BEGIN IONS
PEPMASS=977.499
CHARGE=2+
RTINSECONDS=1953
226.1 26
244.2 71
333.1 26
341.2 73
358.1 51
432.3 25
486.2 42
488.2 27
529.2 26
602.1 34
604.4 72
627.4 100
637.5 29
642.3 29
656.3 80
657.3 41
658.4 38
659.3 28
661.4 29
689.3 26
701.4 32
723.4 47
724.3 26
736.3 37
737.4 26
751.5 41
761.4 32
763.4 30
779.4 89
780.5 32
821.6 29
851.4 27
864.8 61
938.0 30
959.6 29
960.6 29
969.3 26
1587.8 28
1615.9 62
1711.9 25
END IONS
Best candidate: IIVGNHEFIDDETLNPK
P(correct): 90%
Modifications: none
Chemical formula: C87H136N22O29
Theoretical neutral mass: 1952.9844 Da
Explained intensity: 29%
Backbone bonds with an ion: 5 of 16
Neutral mass: 1952.983 Da
Order not fixed by the main ion series: V3-E7, F8-D11, E12-L14, P16-K17
Matched peaks: 244.2 y2 +PK, 358.1 y3 +N, 701.4 y6 +ETL, 864.8 y15^2+, 763.4 b7, 627.4 b11^2+, 226.1 y2-18, 341.2 y3-17, 969.3 parent-17^2+

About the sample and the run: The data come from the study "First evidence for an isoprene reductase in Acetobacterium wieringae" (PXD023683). Experimental condition: organism: enrichment culture (Acetobacterium wieringae and Comamonas sp.); material: cells; medium: H2/bicarbonate minimal medium; treatment: no isoprene; time: 10 days. Digestion enzyme: trypsin. Fragmentation: HCD; instrument: Orbitrap Fusion Lumos. Expect fragment mass errors of up to 0.5 m/z.